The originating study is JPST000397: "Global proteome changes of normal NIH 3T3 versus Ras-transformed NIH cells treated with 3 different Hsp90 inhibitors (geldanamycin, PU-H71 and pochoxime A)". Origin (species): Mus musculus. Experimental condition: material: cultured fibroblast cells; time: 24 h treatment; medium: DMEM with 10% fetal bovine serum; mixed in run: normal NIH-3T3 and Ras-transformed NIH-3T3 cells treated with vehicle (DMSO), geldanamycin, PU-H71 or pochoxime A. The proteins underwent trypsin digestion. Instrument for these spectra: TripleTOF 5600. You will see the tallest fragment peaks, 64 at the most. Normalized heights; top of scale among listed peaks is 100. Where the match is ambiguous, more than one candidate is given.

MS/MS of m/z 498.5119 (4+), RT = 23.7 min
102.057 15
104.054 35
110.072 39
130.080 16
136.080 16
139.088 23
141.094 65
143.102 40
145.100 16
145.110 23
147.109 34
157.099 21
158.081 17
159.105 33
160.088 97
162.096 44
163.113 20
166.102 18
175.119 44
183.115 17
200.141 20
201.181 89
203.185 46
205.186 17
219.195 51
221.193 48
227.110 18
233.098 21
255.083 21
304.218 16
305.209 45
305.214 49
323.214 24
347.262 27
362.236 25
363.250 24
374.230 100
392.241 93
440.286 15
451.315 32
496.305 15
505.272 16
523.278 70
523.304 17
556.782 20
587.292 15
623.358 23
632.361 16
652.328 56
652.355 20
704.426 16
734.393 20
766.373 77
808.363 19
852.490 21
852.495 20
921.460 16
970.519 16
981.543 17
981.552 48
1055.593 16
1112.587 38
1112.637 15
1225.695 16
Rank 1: [iTRAQ8plex]-SMENIMEMNK[iTRAQ8plex]R
Confidence: very strong, 99%
Chemical formula: C68[13C]14H143N23[15N]2O25S3
Calculated mass: 1990.0259 Da
Error: -3.7 ppm
Matched intensity: 27%
Taxon: Mus musculus
Neutral mass: 1990.018 Da
Fragment ions:
102.057 15 = unassigned
104.054 35 = Imm-M
110.072 39 = unassigned
130.080 16 = unassigned
136.080 16 = unassigned
139.088 23 = unassigned
141.094 65 = unassigned
143.102 40 = unassigned
145.100 16 = unassigned
145.110 23 = unassigned
147.109 34 = unassigned
157.099 21 = unassigned
158.081 17 = unassigned
159.105 33 = unassigned
160.088 97 = unassigned
162.096 44 = unassigned
163.113 20 = unassigned
166.102 18 = unassigned
175.119 44 = y1
183.115 17 = unassigned
200.141 20 = unassigned
201.181 89 = unassigned
203.185 46 = unassigned
205.186 17 = unassigned
219.195 51 = unassigned
221.193 48 = unassigned
227.110 18 = unassigned
233.098 21 = unassigned
255.083 21 = unassigned
304.218 16 = y2++
305.209 45 = unassigned
305.214 49 = tag ion
323.214 24 = unassigned
347.262 27 = unassigned
362.236 25 = unassigned
363.250 24 = unassigned
374.230 100 = unassigned
392.241 93 = b1
440.286 15 = unassigned
451.315 32 = unassigned
496.305 15 = unassigned
505.272 16 = b2-H2O
523.278 70 = b2
523.304 17 = unassigned
556.782 20 = unassigned
587.292 15 = unassigned
623.358 23 = unassigned
632.361 16 = unassigned
652.328 56 = b3
652.355 20 = unassigned
704.426 16 = y3-NH3
734.393 20 = unassigned
766.373 77 = b4
808.363 19 = unassigned
852.490 21 = unassigned
852.495 20 = y4
921.460 16 = unassigned
970.519 16 = unassigned
981.543 17 = y5
981.552 48 = unassigned
1055.593 16 = unassigned
1112.587 38 = y6
1112.637 15 = unassigned
1225.695 16 = unassigned